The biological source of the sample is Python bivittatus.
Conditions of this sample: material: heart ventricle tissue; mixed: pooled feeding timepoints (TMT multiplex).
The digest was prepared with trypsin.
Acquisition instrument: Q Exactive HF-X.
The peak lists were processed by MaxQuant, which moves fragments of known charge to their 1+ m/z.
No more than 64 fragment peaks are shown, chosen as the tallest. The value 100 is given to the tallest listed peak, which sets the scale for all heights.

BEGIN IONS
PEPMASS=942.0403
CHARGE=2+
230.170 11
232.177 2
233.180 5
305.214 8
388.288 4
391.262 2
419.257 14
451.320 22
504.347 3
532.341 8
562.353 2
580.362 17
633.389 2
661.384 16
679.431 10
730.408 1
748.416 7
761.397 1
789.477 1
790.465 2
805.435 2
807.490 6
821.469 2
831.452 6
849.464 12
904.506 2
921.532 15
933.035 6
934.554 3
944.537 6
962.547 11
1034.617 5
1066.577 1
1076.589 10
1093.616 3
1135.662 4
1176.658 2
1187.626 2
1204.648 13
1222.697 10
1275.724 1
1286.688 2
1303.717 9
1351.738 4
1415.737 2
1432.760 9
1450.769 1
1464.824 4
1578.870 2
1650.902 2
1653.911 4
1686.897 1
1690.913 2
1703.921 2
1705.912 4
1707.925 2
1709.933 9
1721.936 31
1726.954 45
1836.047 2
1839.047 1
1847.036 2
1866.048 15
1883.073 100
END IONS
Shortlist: {"(tmtpro)-NLESTINQVEK(tmtpro)": "99%"}
PTMs: a TMTpro tag on the N-terminus and a TMTpro tag on K11 | Molecular formula: C69[13C]14H141N17[15N]4O27 | Monoisotopic mass: 1882.0657 Da | Error: +0.2 ppm | Intensity explained: 70% | Cleavages seen: 10 of 10 | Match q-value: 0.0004 | From protein: non-specific serine/threonine protein kinase (ROCK1, A0A9F5MXX4)
Assigned peaks:
whole tag	305.214
a1	391.262
b1	419.257
y1	451.320
a2	504.347
b2	532.341
y2-H2O	562.353
y2	580.362
a3	633.389
b3	661.384
y3	679.431
b4-H2O	730.408
b4	748.416
y4-H2O	789.477
y4-NH3	790.465
y4	807.490
a5	821.469
b5-H2O	831.452
b5	849.464
y5-NH3	904.506
y5	921.532
precursor-H2O(2+)	933.035
a6	934.554
b6-H2O	944.537
b6	962.547
y6	1034.617
b7	1076.589
y7	1135.662
a8	1176.658
b8-NH3	1187.626
b8	1204.648
y8	1222.697
a9	1275.724
b9-NH3	1286.688
b9	1303.717
y9	1351.738
b10-NH3	1415.737
b10	1432.760
y10	1464.824
precursor	1883.073